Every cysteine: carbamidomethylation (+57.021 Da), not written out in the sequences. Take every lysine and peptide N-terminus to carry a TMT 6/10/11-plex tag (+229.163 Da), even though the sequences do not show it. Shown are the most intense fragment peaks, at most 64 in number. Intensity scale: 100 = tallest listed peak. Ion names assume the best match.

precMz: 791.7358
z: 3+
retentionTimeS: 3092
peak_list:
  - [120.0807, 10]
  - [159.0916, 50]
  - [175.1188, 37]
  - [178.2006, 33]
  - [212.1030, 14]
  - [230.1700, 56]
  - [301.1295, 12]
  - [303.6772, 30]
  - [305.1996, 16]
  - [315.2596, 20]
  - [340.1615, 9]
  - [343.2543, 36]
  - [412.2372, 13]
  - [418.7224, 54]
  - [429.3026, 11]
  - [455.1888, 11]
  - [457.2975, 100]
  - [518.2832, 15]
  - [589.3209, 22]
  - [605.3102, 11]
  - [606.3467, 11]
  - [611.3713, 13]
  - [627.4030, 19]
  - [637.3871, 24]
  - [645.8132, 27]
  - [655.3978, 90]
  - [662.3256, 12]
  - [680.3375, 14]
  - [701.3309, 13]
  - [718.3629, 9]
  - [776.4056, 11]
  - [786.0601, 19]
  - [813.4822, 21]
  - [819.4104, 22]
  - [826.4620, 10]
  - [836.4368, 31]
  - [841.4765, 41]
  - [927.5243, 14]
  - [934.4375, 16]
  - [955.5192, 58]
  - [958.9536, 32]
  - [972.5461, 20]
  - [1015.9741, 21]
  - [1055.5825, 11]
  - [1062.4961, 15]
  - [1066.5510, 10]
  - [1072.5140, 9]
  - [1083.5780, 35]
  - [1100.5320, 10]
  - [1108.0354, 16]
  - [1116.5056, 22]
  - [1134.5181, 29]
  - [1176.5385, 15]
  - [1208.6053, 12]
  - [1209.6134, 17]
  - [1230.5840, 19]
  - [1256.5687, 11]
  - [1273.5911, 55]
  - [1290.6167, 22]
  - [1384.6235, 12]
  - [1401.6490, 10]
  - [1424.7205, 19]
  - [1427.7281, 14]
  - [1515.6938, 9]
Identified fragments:
120.0807 imm(F)
159.0916 imm(W)
175.1188 y1
212.1030 internal NP
230.1700 cleaved tag
301.1295 internal WN
303.6772 y5(2+)
315.2596 a1
340.1615 internal NQP
343.2543 b1
418.7224 y7(2+)
429.3026 a2
455.1888 internal PNQD
457.2975 b2
518.2832 y4-NH3
589.3209 y5-NH3
606.3467 y5
627.4030 a4
637.3871 b4-H2O
645.8132 y11(2+)
655.3978 b4
701.3309 y12-NH3(2+)
718.3629 y6-NH3
786.0601 precursor-NH3(3+)
813.4822 a5
819.4104 y7-NH3
836.4368 y7
841.4765 b5
927.5243 a6
934.4375 y8-NH3
955.5192 b6
958.9536 y16(2+)
1015.9741 y17(2+)
1055.5825 a7
1062.4961 y9-NH3
1066.5510 b7-NH3
1083.5780 b7
1176.5385 y10-NH3
1273.5911 y11-NH3
1290.6167 y11
1401.6490 y12-NH3
1515.6938 y13-NH3
Ranked matches:
1) LNPTWNQPNQDTEAGFRR: 0.99
Backbone bonds with an ion: 9 of 17 | Residues the ladder does not order: P3-T4, P8-D11, T12-E13, A14-R17

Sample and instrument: The material is from Mus musculus. Sample conditions: run type: fraction series; material: liver; genotype: Hlcs floxed; time: 24 h fasted; tmt mix: eGFP-injected control and iCre-injected Hlcs liver knockout; fraction: 3. Protease for the digest: trypsin. For these measurements the instrument was Orbitrap Fusion Lumos and fragmentation was done by HCD.